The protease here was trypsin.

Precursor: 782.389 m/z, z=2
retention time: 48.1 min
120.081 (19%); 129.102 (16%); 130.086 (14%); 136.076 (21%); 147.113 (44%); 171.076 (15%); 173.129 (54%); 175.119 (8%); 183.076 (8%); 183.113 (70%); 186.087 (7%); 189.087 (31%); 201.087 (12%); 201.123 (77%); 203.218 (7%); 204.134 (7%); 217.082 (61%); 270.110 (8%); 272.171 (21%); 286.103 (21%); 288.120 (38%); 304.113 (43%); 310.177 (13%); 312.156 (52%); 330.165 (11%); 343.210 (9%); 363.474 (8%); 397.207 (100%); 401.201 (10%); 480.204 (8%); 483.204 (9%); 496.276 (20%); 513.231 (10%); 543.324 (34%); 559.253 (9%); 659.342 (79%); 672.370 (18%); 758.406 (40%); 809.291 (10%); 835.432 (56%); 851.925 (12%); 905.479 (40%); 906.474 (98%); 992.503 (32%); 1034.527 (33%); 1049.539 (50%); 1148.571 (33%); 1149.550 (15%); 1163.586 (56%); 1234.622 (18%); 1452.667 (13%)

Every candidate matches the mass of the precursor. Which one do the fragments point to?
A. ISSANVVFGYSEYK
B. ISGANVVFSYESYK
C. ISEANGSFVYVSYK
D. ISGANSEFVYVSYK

C = ISEANGSFVYVSYK. Matched ions (b and y): 3 for A, 4 for B, 14 for C and 9 for D.

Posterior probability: 0.99
Fragment matches: 120.081: immonium F; 129.102: y1-H2O; 130.086: y1-NH3; 136.076: immonium Y; 147.113: y1; 173.129: a2; 183.076: int EA-H2O; 183.113: b2-H2O; 186.087: int AN; 189.087: int SE-CO; 201.087: int EA; 201.123: b2; 217.082: int SE; 270.110: int SEA-H2O; 288.120: int SEA; 310.177: y2; 312.156: b3-H2O; 330.165: b3; 397.207: y3; 401.201: b4; 496.276: y4; 513.231: int YVSY; 659.342: y5; 758.406: y6; 905.479: y7; 992.503: y8; 1049.539: y9; 1149.550: b11-H2O; 1163.586: y10; 1234.622: y11